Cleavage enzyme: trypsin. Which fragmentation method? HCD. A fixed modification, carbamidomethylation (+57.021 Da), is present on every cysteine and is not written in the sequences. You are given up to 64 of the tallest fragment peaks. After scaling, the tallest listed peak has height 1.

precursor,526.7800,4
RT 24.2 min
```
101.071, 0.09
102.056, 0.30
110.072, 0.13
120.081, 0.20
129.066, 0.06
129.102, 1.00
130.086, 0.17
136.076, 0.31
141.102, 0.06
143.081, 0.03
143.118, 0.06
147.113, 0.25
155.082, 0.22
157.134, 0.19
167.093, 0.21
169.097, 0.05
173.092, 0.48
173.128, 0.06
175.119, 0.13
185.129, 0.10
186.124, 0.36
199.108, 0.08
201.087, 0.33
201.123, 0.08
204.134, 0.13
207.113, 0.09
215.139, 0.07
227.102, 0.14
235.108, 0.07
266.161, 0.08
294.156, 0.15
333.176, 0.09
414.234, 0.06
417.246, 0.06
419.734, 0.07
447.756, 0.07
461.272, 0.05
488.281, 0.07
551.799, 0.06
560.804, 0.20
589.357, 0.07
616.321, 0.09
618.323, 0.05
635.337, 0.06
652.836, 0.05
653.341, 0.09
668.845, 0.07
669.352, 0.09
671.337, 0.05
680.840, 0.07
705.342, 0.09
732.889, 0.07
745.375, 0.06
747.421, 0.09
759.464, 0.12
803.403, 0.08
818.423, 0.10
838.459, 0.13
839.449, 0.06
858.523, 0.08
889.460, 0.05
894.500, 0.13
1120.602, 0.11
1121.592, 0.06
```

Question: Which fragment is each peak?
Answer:
101.071 imm(Q)
102.056 imm(E)
120.081 imm(F)
129.102 y1-H2O
130.086 y1-NH3
147.113 y1
167.093 y3++
173.092 a2
186.124 y2-H2O
201.087 b2
204.134 y2
333.176 y3
414.234 int LGKD
447.756 y8++
461.272 y4
551.799 y10-H2O++
560.804 y10++
616.321 y11-H2O++
635.337 y17+++
653.341 b18+++
680.840 y12-NH3++
803.403 y14++
894.500 y8
1120.602 y10

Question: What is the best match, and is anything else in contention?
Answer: AELGKDLQEPEFSAKKEGK
Probability: 0.99